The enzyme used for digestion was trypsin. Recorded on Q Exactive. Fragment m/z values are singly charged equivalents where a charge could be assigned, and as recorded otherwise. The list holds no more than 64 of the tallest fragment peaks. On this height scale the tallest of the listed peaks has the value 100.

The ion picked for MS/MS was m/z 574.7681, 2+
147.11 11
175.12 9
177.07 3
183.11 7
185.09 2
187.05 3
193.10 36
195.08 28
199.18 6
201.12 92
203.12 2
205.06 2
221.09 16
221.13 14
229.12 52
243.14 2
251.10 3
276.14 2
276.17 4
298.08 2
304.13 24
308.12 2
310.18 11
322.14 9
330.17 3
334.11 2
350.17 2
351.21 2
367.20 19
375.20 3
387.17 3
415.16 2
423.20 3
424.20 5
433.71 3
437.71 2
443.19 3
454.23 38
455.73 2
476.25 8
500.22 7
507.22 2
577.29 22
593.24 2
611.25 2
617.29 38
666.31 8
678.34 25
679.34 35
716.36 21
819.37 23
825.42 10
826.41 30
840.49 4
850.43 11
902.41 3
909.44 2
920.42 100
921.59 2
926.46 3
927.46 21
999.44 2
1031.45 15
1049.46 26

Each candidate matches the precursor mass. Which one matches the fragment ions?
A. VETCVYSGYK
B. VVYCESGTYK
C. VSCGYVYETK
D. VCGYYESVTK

A.

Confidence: very high
Explained peaks:
147.11: y1
177.07: int TC-CO
187.05: int TC-H2O
193.10: int GY-CO
201.12: a2
205.06: int TC
221.09: int GY
229.12: b2
251.10: int YS
304.13: int TCV
308.12: int YSG
310.18: y2
330.17: b3
334.11: int ETC
350.17: y3-NH3
367.20: y3
415.16: b4-H2O
454.23: y4
617.29: y5
716.36: y6
819.37: y7
902.41: y8-H2O
920.42: y8
1031.45: y9-H2O
1049.46: y9